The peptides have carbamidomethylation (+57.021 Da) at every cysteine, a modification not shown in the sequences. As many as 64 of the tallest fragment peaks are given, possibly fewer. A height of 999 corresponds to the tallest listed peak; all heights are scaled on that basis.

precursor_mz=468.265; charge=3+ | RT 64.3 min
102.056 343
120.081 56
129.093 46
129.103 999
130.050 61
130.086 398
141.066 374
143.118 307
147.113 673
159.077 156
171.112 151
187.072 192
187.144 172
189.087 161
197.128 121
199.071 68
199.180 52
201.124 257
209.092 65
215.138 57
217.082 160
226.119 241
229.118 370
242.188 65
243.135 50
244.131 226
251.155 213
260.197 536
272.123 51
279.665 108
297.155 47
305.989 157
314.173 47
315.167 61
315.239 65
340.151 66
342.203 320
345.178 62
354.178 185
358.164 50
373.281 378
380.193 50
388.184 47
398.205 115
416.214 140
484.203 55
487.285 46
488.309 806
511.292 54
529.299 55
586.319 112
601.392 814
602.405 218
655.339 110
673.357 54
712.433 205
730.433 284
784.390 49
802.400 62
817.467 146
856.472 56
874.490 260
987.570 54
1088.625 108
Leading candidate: ADKTLGSELDLLK
Assignment confidence: 0.99
Mods: none
Formula: C61H107N15O22
Theoretical neutral mass: 1401.7715 Da
Share of listed intensity explained: 82%
Protein match: Ribosome-binding ATPase YchF (ychF, Q182Z7)
Marked peaks: 102.056 (E immonium), 129.103 (y1-H2O), 130.086 (y1-NH3), 143.118 (LG-CO internal), 147.113 (y1), 159.077 (a2), 171.112 (LG internal), 187.072 (b2), 187.144 (y3 2+), 189.087 (SE-CO internal), 197.128 (TL-H2O internal), 199.071 (SE-H2O internal), 201.124 (LD-CO internal), 215.138 (TL internal), 217.082 (SE internal), 229.118 (LD internal), 242.188 (y2-H2O), 243.135 (EL internal), 244.131 (DK internal), 260.197 (y2), 297.155 (b3-H2O), 315.167 (b3), 340.151 (ELD-H2O internal), 342.203 (LDL internal), 345.178 (DKT internal), 358.164 (ELD internal), 373.281 (y3), 398.205 (b4-H2O), 416.214 (b4), 488.309 (y4), 511.292 (b5-H2O), 529.299 (b5), 586.319 (b6), 601.392 (y5), 655.339 (b7-H2O), 673.357 (b7), 712.433 (y6-H2O), 730.433 (y6), 784.390 (b8-H2O), 802.400 (b8), 817.467 (y7), 856.472 (y8-H2O), 874.490 (y8), 987.570 (y9), 1088.625 (y10)

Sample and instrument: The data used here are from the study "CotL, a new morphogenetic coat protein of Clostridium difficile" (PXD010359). Organism of origin: Clostridioides difficile 630. Sample details: strain: 630; material: spores; extract: total spore proteins, urea 8 M. The digestion used trypsin. Instrument used: Q Exactive HF. Fragmentation used: HCD.